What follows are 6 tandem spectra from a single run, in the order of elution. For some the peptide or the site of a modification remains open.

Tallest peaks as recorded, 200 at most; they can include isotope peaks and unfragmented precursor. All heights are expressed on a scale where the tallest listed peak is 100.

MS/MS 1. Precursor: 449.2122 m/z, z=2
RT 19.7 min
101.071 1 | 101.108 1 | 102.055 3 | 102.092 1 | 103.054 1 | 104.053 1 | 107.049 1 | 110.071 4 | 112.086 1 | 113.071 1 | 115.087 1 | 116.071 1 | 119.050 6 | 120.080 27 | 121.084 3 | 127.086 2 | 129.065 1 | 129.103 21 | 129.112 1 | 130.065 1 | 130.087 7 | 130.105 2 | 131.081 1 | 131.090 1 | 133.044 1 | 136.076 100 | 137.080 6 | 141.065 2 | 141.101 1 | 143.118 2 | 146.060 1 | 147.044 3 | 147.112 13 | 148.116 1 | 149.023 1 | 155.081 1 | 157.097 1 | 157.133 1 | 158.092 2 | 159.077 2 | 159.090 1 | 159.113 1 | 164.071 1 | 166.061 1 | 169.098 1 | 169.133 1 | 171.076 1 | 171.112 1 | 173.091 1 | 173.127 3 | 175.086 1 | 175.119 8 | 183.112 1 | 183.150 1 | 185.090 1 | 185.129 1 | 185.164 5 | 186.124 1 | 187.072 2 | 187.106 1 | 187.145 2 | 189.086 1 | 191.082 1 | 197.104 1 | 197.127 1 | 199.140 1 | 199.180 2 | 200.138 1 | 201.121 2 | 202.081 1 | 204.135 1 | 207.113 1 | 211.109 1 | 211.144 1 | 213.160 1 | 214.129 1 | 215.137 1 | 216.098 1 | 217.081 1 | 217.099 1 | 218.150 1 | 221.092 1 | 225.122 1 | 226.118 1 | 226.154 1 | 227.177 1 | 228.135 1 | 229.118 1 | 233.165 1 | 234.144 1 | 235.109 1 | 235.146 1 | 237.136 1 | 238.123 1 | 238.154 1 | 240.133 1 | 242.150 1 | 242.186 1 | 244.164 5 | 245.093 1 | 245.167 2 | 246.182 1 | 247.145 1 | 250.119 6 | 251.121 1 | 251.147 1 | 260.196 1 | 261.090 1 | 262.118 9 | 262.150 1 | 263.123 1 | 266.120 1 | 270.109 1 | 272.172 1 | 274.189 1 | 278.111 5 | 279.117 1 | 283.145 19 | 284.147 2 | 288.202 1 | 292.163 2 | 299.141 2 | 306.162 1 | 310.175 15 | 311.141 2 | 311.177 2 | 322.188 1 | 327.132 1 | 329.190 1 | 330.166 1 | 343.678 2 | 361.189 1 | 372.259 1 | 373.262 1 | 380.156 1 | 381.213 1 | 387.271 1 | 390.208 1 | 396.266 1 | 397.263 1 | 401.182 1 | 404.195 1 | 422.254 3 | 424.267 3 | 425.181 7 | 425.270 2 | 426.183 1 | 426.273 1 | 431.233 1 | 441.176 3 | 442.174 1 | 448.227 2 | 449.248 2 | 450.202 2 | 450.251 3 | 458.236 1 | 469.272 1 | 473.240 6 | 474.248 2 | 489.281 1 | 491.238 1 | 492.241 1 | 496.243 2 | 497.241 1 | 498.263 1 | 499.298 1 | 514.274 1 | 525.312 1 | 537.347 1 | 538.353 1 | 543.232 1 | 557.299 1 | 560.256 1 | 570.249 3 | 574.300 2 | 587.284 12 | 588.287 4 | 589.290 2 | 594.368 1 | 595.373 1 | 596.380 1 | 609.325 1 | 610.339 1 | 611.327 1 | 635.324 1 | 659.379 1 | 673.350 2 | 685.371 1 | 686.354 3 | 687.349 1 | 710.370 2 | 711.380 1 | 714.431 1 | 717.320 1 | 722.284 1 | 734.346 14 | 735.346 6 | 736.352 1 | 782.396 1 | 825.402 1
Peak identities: none made
Candidates: no peptide assigned

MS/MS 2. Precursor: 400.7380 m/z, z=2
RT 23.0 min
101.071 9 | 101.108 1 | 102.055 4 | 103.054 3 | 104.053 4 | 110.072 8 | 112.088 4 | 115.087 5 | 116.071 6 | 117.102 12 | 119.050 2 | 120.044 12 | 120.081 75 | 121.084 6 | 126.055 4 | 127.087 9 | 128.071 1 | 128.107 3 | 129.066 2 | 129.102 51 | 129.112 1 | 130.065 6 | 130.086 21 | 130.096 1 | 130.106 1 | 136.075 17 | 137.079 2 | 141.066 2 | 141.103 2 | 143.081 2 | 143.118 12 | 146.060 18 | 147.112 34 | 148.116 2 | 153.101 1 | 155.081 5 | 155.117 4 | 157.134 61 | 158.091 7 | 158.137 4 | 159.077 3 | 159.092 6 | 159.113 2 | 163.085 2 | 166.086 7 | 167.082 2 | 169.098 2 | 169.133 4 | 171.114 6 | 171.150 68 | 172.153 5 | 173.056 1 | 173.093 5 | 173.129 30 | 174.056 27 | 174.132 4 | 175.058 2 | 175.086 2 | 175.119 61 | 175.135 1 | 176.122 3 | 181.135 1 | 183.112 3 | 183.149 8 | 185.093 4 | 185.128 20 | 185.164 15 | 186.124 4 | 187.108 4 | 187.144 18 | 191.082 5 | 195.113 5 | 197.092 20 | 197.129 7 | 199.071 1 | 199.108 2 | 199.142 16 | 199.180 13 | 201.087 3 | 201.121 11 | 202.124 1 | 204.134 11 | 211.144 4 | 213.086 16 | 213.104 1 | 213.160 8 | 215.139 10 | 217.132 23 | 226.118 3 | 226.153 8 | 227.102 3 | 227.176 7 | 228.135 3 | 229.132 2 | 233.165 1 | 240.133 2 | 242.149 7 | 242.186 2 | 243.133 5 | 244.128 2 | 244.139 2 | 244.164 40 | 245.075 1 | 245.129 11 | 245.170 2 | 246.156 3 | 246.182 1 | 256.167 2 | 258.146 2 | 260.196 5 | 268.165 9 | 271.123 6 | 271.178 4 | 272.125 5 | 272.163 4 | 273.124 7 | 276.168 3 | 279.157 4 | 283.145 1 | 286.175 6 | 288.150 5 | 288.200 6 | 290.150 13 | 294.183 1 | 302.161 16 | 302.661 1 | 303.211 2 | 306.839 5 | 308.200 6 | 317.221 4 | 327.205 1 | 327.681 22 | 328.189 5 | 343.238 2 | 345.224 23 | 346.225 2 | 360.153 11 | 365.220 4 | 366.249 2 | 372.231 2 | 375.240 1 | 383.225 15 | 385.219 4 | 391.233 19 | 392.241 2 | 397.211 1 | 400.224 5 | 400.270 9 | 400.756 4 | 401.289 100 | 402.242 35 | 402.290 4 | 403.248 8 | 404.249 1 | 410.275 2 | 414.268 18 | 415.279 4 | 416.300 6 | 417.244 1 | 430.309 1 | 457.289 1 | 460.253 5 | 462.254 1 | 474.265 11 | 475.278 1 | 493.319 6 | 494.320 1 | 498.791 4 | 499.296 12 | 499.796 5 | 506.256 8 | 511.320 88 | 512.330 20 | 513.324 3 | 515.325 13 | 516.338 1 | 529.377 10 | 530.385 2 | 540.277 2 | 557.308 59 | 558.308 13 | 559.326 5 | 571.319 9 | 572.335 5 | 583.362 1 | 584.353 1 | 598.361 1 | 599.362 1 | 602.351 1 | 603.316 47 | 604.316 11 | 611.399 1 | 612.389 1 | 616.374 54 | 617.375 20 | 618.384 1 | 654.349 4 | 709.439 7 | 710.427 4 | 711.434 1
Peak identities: none made
Candidates: not identified

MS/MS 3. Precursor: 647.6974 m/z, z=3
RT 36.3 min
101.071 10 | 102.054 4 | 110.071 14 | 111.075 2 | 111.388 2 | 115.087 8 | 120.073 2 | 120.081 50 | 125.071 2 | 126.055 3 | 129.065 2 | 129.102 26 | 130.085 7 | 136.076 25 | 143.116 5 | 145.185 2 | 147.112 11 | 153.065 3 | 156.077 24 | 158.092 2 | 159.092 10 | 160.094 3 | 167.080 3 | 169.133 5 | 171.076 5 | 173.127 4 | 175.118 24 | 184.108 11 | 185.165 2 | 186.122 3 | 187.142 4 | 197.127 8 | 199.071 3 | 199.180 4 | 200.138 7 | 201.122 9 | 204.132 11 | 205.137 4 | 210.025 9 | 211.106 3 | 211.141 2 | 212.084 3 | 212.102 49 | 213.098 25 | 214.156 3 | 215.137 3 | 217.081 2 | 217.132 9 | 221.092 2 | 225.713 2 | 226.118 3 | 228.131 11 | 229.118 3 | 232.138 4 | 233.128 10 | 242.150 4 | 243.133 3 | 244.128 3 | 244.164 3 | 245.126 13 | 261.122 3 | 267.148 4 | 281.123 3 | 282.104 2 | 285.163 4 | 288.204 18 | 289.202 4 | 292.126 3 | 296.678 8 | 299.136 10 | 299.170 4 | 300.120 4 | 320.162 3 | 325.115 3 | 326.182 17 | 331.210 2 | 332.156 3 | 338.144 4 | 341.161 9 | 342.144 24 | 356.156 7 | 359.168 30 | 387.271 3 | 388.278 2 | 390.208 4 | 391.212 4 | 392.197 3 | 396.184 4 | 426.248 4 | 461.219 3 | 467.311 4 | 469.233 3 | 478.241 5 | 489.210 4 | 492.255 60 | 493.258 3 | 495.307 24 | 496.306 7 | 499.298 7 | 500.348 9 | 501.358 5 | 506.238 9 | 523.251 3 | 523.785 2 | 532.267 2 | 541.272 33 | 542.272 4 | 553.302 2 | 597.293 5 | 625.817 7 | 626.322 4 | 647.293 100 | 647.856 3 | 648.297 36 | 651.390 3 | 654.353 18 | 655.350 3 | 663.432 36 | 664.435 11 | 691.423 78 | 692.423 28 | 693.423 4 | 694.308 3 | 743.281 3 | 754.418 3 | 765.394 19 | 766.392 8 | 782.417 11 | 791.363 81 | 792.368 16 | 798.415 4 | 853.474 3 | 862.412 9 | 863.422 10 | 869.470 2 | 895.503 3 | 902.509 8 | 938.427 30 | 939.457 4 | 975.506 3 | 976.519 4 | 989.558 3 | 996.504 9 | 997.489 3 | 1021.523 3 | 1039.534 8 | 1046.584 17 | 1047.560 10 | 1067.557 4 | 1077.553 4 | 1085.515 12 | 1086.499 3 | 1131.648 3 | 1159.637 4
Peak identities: none made
Candidates: unassigned

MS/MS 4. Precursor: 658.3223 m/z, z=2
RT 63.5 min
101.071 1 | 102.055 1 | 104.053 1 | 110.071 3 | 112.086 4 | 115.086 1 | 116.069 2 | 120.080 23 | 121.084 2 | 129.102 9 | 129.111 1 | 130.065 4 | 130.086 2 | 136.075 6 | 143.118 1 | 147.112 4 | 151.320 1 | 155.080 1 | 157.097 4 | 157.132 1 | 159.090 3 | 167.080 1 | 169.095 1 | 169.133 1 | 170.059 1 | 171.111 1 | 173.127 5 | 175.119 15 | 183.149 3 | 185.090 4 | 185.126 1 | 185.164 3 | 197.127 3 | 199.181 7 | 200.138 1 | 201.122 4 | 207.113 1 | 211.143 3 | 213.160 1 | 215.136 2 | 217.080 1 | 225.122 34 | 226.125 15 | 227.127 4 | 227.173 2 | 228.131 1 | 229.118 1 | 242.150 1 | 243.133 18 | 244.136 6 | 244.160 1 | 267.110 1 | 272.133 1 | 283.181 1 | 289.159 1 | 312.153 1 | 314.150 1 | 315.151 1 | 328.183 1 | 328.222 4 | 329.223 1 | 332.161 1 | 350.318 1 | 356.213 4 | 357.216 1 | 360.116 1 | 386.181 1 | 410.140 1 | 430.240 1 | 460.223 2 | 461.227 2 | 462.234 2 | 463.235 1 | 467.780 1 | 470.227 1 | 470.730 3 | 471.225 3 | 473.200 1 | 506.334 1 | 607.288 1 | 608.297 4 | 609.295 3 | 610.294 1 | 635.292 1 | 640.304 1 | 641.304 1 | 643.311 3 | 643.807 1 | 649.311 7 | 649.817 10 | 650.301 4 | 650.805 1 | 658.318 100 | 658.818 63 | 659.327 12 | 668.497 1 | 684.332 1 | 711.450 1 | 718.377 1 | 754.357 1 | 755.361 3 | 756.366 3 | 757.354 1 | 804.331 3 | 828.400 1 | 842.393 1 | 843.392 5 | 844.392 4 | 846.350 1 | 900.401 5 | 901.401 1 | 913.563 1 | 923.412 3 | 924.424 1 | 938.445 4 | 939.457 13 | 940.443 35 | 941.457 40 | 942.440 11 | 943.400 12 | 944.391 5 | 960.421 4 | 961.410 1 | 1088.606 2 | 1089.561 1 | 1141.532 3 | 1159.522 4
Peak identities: none made
Candidates: no peptide assigned

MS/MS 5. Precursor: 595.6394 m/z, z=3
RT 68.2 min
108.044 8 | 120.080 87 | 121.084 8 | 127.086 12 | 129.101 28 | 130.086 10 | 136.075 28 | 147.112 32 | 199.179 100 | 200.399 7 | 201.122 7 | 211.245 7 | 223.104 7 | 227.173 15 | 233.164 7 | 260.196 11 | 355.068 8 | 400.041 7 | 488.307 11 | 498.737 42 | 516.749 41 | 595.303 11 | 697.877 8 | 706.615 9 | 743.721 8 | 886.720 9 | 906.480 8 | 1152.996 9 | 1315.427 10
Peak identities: none made
Candidates: unassigned

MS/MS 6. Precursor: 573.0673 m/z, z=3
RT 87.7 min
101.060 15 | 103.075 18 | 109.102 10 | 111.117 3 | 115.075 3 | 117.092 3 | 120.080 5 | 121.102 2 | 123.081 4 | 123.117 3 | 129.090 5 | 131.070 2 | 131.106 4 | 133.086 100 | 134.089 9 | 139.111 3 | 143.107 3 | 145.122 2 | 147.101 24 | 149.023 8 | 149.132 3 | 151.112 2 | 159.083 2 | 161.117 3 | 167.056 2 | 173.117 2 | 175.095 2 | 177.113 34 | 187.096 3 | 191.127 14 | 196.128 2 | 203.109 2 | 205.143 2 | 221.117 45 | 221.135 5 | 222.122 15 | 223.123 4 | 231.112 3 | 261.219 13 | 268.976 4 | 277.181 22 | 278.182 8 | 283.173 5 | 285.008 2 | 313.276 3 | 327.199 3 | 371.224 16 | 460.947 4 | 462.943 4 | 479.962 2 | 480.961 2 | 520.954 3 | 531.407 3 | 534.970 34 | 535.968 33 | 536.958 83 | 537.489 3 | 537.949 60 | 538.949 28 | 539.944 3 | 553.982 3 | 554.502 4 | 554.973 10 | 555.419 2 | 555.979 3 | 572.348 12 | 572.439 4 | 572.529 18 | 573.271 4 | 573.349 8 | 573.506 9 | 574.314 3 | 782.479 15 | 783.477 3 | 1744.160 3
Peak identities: none made
Candidates: unassigned

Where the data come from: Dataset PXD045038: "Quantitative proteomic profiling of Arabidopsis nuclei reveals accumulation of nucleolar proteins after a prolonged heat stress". Sampled organism(s): Arabidopsis thaliana. Sample details: strain: Col-0; material: seedling nuclei; time: 15-day-old seedlings; medium: MS medium with 1% sucrose; extract: nuclear protein extract. The digestion used trypsin. The peptides were measured on Q Exactive Plus.